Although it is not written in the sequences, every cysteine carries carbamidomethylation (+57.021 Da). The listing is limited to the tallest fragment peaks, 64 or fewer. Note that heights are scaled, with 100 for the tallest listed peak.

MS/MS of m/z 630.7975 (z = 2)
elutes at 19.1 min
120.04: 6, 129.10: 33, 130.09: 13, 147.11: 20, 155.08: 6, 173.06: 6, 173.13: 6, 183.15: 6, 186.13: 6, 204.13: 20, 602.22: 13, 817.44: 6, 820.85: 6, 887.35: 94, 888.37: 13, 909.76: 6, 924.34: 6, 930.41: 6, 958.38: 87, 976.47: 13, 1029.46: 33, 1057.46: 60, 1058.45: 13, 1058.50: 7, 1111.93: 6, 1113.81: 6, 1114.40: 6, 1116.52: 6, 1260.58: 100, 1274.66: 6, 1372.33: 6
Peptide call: (ac)-SRPMEEDAVGK
ID confidence: 90%
PTMs: acetylation on the N-terminus
Molecular formula: C51H85N15O20S
Theoretical neutral mass: 1259.5816 Da
Mass error: -0.9 ppm
Matched intensity: 75%
Bonds covered: 4 of 10
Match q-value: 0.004
From protein: Small nuclear ribonucleoprotein Sm D2 (LOC101515130, A0A1S2YDS1)
Species: Cicer arietinum
Residues the ladder does not order: S1-D7
Marked peaks: prec 1260.58, b7 887.35, b8 958.38, b9 1057.46, y1-18 129.10, a9 1029.46, y1 147.11, y2 204.13, y1-17 130.09

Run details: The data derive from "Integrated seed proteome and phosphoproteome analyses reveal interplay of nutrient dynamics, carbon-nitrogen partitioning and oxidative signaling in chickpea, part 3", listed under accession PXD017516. Sample organism: Cicer arietinum. Peptides were generated by digestion with trypsin. The mass spectrometer was TripleTOF 6600.